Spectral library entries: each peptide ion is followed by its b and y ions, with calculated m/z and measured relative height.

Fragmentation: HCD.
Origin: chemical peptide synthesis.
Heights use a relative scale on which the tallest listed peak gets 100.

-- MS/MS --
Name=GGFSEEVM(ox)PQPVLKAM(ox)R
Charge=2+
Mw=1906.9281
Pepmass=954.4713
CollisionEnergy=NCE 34
175.119 (15) = y1
262.119 (15) = b3
322.154 (5) = y2
349.151 (10) = b4
393.191 (21) = y3
478.193 (13) = b5
521.286 (15) = y4
528.305 (8) = y9(2+)
601.823 (5) = y10(2+)
607.236 (23) = b6
634.370 (15) = y5
706.304 (18) = b7
830.492 (49) = y7
853.340 (8) = b8
958.550 (5) = y8
1055.603 (100) = y9
1078.451 (3) = b10
1202.638 (15) = y10
1301.707 (5) = y11

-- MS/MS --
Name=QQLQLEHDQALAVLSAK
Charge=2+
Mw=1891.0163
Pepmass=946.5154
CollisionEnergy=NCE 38
147.113 (62) = y1
218.150 (64) = y2
257.124 (57) = b2
305.182 (100) = y3
370.208 (48) = b3
418.266 (68) = y4
496.743 (11) = b8(2+)
498.267 (9) = b4
517.334 (26) = y5
560.773 (11) = b9(2+)
576.822 (7) = y11(2+)
588.372 (26) = y6
596.291 (39) = b10(2+)
611.351 (4) = b5
652.833 (9) = b11(2+)
688.352 (2) = b12(2+)
701.456 (12) = y7
740.394 (3) = b6
772.493 (10) = y8
877.453 (3) = b7
900.551 (9) = y9
992.480 (17) = b8
1015.578 (13) = y10
1120.538 (9) = b9
1152.637 (17) = y11
1191.575 (13) = b10
1281.680 (8) = y12
1304.659 (9) = b11
1375.696 (8) = b12
1394.764 (3) = y13
1474.765 (3) = b13

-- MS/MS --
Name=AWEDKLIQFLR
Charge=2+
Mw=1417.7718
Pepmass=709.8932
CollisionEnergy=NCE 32
175.119 (22) = y1
258.124 (98) = b2
288.203 (10) = y2
387.166 (14) = b3
435.271 (18) = y3
459.300 (15) = y7(2+)
502.193 (13) = b4
516.814 (18) = y8(2+)
563.330 (54) = y4
581.335 (33) = y9(2+)
630.288 (7) = b5
674.375 (40) = y10(2+)
676.414 (96) = y5
743.372 (25) = b6
789.498 (100) = y6
856.456 (9) = b7
917.593 (46) = y7
984.515 (4) = b8
1032.620 (69) = y8
1131.583 (2) = b9
1161.663 (84) = y9
1244.667 (1) = b10

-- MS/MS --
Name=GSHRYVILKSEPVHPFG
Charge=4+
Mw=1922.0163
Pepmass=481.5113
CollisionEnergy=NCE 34
145.061 (9) = b2
219.614 (10) = b4(2+)
223.108 (39) = y2
301.146 (21) = b5(2+)
320.160 (100) = y3
327.174 (20) = y6(2+)
350.680 (48) = b6(2+)
407.222 (32) = b7(2+)
424.235 (6) = b11(3+)
438.221 (15) = b4
456.586 (10) = b12(3+)
457.219 (15) = y4
463.764 (19) = b8(2+)
527.811 (4) = b9(2+)
535.295 (10) = b14(3+)
556.288 (9) = y5
571.327 (17) = b10(2+)
601.284 (13) = b5
612.343 (7) = y11(2+)
635.849 (17) = b11(2+)
653.341 (35) = y6
661.877 (10) = y12(2+)
684.375 (15) = b12(2+)
700.353 (38) = b6
733.909 (18) = b13(2+)
802.439 (8) = b14(2+)
813.437 (41) = b7
869.415 (5) = y8
926.521 (34) = b8
1054.616 (5) = b9
1270.690 (4) = b11

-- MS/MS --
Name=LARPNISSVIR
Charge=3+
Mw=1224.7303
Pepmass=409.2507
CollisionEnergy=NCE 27
175.119 (12) = y1
185.128 (3) = b2
194.139 (1) = y3(2+)
237.655 (1) = y4(2+)
276.666 (10) = b5(2+)
281.171 (2) = y5(2+)
288.203 (16) = y2
333.208 (5) = b6(2+)
341.230 (6) = b3
376.724 (6) = b7(2+)
387.271 (21) = y3
443.261 (2) = y8(2+)
474.303 (80) = y4
521.312 (20) = y9(2+)
526.317 (2) = b10(2+)
552.325 (100) = b5
556.830 (79) = y10(2+)
561.336 (83) = y5
665.409 (22) = b6
674.420 (2) = y6
752.441 (2) = b7
839.473 (2) = b8
885.515 (3) = y8

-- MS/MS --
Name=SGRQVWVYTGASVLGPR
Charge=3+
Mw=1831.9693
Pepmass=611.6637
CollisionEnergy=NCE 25
175.119 (5) = y1
272.172 (9) = y2
329.193 (64) = y3
357.688 (29) = b6(2+)
407.222 (39) = b7(2+)
429.246 (18) = y9(2+)
442.277 (55) = y4
488.754 (31) = b8(2+)
510.777 (21) = y10(2+)
528.289 (18) = b5
539.277 (32) = b9(2+)
541.346 (21) = y5
560.311 (10) = y11(2+)
567.788 (10) = b10(2+)
603.307 (17) = b11(2+)
628.378 (52) = y6
646.823 (10) = b12(2+)
696.357 (3) = b13(2+)
699.415 (29) = y7
714.368 (38) = b6
752.899 (3) = b14(2+)
756.436 (100) = y8
813.437 (70) = b7
857.484 (61) = y9
976.500 (25) = b8
1020.547 (34) = y10
1077.548 (4) = b9
1119.616 (4) = y11
1134.569 (3) = b10

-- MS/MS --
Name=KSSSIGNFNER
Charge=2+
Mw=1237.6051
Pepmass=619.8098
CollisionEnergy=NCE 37
175.119 (28) = y1
216.134 (9) = b2
303.166 (4) = b3
304.162 (4) = y2
390.198 (2) = b4
418.204 (6) = y3
503.282 (2) = b5
565.273 (8) = y4
674.347 (1) = b7
679.316 (10) = y5
736.337 (77) = y6
849.421 (28) = y7
936.453 (32) = y8
1023.485 (66) = y9
1110.517 (100) = y10

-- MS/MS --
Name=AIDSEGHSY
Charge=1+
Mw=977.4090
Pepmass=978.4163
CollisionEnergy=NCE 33
185.128 (6) = b2
269.113 (7) = y2
300.155 (8) = b3
387.187 (5) = b4
406.172 (84) = y3
463.194 (56) = y4
573.251 (12) = b6
592.236 (19) = y5
679.268 (34) = y6
710.310 (100) = b7
794.295 (28) = y7
797.342 (66) = b8

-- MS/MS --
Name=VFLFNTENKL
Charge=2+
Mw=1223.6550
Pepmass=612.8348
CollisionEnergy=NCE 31
247.144 (100) = b2
260.197 (8) = y2
360.228 (17) = b3
374.240 (17) = y3
503.282 (5) = y4
604.330 (9) = y5
718.373 (40) = y6
865.441 (74) = y7
978.525 (68) = y8
1125.594 (20) = y9

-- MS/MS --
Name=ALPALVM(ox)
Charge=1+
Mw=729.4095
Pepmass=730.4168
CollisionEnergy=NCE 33
166.053 (29) = y1
185.128 (7) = b2
265.122 (43) = y2
282.181 (100) = b3
353.218 (48) = b4
378.206 (17) = y3
449.243 (4) = y4
466.302 (26) = b5
546.296 (86) = y5
565.371 (9) = b6
659.380 (2) = y6

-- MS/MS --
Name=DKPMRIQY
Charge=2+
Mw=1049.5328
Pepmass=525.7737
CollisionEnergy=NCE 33
182.081 (5) = y1
244.129 (5) = b2
404.213 (13) = y6(2+)
435.237 (1) = b7(2+)
468.260 (4) = y7(2+)
579.325 (3) = y4
628.324 (1) = b5
710.365 (7) = y5
807.418 (100) = y6

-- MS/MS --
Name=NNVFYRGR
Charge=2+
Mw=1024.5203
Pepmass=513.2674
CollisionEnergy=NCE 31
175.119 (57) = y1
229.093 (100) = b2
232.140 (16) = y2
328.162 (36) = b3
349.690 (9) = y5(2+)
399.224 (11) = y6(2+)
456.246 (33) = y7(2+)
551.305 (11) = y4
698.373 (25) = y5
797.442 (12) = y6
851.416 (17) = b7

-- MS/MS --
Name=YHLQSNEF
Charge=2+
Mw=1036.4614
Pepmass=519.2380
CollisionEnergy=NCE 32
166.086 (100) = y1
301.130 (97) = b2
414.214 (65) = b3
436.698 (7) = b7(2+)
542.272 (37) = b4
629.304 (15) = b5
743.347 (27) = b6
872.390 (33) = b7